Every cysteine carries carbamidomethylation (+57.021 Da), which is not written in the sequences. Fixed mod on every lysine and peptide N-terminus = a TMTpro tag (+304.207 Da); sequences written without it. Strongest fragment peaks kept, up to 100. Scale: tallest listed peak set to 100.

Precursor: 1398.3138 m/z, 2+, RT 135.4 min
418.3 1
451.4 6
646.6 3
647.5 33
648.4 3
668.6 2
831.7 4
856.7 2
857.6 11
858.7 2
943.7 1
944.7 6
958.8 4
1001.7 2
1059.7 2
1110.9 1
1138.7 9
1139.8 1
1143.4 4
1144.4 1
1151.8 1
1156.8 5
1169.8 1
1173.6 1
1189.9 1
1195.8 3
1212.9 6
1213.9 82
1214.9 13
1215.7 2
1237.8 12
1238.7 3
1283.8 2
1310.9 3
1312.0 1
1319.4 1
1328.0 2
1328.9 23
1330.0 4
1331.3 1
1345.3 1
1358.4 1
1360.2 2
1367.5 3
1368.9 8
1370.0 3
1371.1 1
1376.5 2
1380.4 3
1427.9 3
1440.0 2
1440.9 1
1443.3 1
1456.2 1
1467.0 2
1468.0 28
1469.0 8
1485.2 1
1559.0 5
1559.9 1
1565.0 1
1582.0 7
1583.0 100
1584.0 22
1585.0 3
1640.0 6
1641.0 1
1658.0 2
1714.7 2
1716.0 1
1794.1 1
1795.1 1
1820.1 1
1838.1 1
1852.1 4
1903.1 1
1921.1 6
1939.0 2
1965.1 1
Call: LLHYLGHVMVN(deam)GPTTPIPVK - very strong
Elemental formula: C118[13C]14H213N27[15N]4O32S | Error: +2.4 ppm | Intensity explained: 85% | Backbone bonds with an ion: 15 of 19 | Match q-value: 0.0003 | Protein match: Pyruvate carboxylase, mitochondrial (PC, P11498) | Observed mass: 2794.613 Da
Ions assigned:
- 451.4: y1
- 647.5: y3
- 857.6: y5
- 958.8: y6
- 1059.7: y7
- 1156.8: y8
- 1213.9: y9
- 1328.9: y10
- 1427.9: y11
- 1559.0: y12
- 1852.1: y15
- 668.6: b3
- 831.7: b4
- 944.7: b5
- 1001.7: b6
- 1138.7: b7
- 1237.8: b8
- 1368.9: b9
- 1468.0: b10
- 1583.0: b11
- 1640.0: b12
- 1838.1: b14
- 1939.0: b15
- 1195.8: y9-H2O
- 1310.9: y10-H2O
- 1565.0: b11-H2O
- 1921.1: b15-H2O
- 1440.0: a10
- 648.4: y3 iso1
- 858.7: y5 iso1
- 1214.9: y9 iso1
- 1238.7: b8 iso1
- 1312.0: y10-H2O iso1
- 1330.0: y10 iso1
- 1370.0: b9 iso1
- 1469.0: b10 iso1
- 1559.9: y12 iso1
- 1584.0: b11 iso1

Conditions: The sample derives from Homo sapiens. The protein sample was treated with trypsin for digestion. Acquisition: CID on Orbitrap Fusion. Low-resolution MS/MS; allow 0.5 m/z on fragment masses.